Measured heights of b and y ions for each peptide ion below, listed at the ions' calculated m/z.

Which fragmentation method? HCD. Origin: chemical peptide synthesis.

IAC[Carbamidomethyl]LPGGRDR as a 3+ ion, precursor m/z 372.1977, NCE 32
175.119|347 [y1],185.128|105 [b2],
252.138|14 [y4++],280.649|34 [y5++],
290.146|31 [y2],329.175|982 [y6++],
345.159|55 [b3],385.717|249 [y7++],
465.732|453 [y8++],501.251|999 [y9++],
503.268|7 [y4],560.290|56 [y5],
612.317|8 [b6],657.343|403 [y6],
770.427|30 [y7]

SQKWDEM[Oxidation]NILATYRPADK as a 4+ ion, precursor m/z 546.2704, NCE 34
147.113|518 [y1],216.098|385 [b2],
262.140|67 [y2],344.193|41 [b3],
425.725|292 [y7++],430.230|200 [y4],
461.243|584 [y8++],517.785|999 [y9++],
530.272|157 [b4],574.327|140 [y10++],
586.331|162 [y5],631.349|107 [y11++],
645.299|192 [b5],704.866|57 [y12++],
749.394|273 [y6],774.342|153 [b6],
826.901|39 [y14++],850.442|581 [y7],
921.479|666 [y8],1034.563|323 [y9]

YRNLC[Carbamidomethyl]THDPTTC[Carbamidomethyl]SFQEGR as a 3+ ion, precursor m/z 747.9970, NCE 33
175.119|22 [y1],232.140|117 [y2],
361.183|20 [y3],434.215|19 [b3],
473.222|129 [b7++],489.242|45 [y4],
530.735|999 [b8++],547.299|62 [b4],
579.261|41 [b9++],591.764|146 [y10++],
629.785|48 [b10++],636.310|66 [y5],
649.278|16 [y11++],680.309|14 [b11++],
707.329|108 [b5],723.342|138 [y6],
808.377|225 [b6],883.373|237 [y7],
945.436|96 [b7],984.420|243 [y8],
1060.463|338 [b8],1085.468|130 [y9],
1182.521|619 [y10],1297.548|79 [y11]

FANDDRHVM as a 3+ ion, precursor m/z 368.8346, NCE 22
150.058|71 [y1],219.113|78 [b2],
249.127|62 [y2],271.647|17 [y4++],
329.160|109 [y5++],333.156|19 [b3],
386.674|30 [y6++],428.688|131 [b7++],
443.695|345 [y7++],448.183|31 [b4],
479.214|999 [y8++],542.287|22 [y4],
657.314|32 [y5],772.341|37 [y6],
856.370|39 [b7]

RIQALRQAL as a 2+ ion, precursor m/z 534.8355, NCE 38
132.102|827 [y1],203.139|547 [y2],
270.192|134 [b2],291.690|35 [b5++],
331.198|46 [y3],369.740|936 [b6++],
398.251|313 [b3],433.770|221 [b7++],
469.288|999 [b4],487.299|133 [y4],
582.372|845 [b5],600.383|197 [y5],
671.420|361 [y6],738.473|192 [b6],
799.478|801 [y7],912.562|581 [y8]

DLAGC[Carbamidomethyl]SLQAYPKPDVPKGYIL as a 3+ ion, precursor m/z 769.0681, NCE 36
132.102|125 [y1],229.118|999 [b2],
245.186|106 [y2],300.155|194 [b3],
357.177|82 [b4],565.334|21 [y10++],
613.861|80 [y11++],690.419|316 [y6],
695.392|62 [y12++],730.911|46 [y13++],
789.487|78 [y7],794.940|51 [y14++],
851.482|29 [y15++],894.998|58 [y16++],
975.014|32 [y17++],1001.567|169 [y9],
1003.524|75 [y18++],1039.043|53 [y19++],
1226.714|156 [y11],1389.778|41 [y12]

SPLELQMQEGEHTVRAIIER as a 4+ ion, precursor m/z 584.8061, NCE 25
175.119|125 [y1],185.092|495 [b2],
298.176|314 [b3],427.219|557 [b4],
427.574|146 [y11+++],540.303|243 [b5],
547.825|215 [y9++],556.954|117 [y14+++],
599.641|217 [y15+++],637.335|999 [y16+++],
640.857|599 [y11++],668.361|437 [b6],
680.349|581 [y17+++],705.378|767 [y12++],
718.044|383 [y18+++],769.408|500 [y13++],
799.402|98 [b7],834.928|326 [y14++]

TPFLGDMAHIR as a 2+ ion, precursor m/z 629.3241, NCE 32
175.119|72 [y1],199.108|195 [b2],
288.203|51 [y2],346.176|327 [b3],
371.687|8 [y6++],400.198|28 [y7++],
425.262|54 [y3],456.740|73 [y8++],
459.260|96 [b4],496.299|67 [y4],
516.282|13 [b5],530.274|172 [y9++],
578.800|399 [y10++],627.340|261 [y5],
631.309|25 [b6],742.366|133 [y6],
799.388|999 [y7],912.472|556 [y8],
970.445|12 [b9],1059.540|428 [y9],
1083.529|11 [b10],1156.593|32 [y10]

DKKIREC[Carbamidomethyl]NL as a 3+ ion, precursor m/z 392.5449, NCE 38
132.102|832 [y1],244.129|450 [b2],
321.208|179 [b5++],385.730|330 [b6++],
465.745|999 [b7++],466.753|175 [y7++],
522.766|190 [b8++]

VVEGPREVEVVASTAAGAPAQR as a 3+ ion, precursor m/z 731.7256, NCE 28
175.119|99 [y1],199.144|70 [b2],
471.267|512 [y4],498.261|124 [b9++],
542.305|199 [y5],547.796|589 [b10++],
597.330|356 [b11++],599.326|999 [y6],
632.848|336 [b12++],670.363|910 [y7],
741.400|503 [y8],842.448|85 [y9],
929.480|255 [y10],933.495|301 [y19++],
995.516|368 [b9],1000.517|94 [y11],
1094.584|678 [b10],1193.652|214 [b11],
1264.690|93 [b12]

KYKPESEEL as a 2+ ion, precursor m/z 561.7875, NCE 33
132.102|917 [y1],261.145|169 [y2],
292.166|726 [b2],323.682|23 [b5++],
367.198|79 [b6++],420.261|553 [b3],
431.719|255 [b7++],477.219|65 [y4],
496.240|574 [b8++],606.262|35 [y5],
646.356|296 [b5],703.314|999 [y6],
733.388|162 [b6],831.409|508 [y7],
862.430|783 [b7],991.473|684 [b8],
994.473|497 [y8]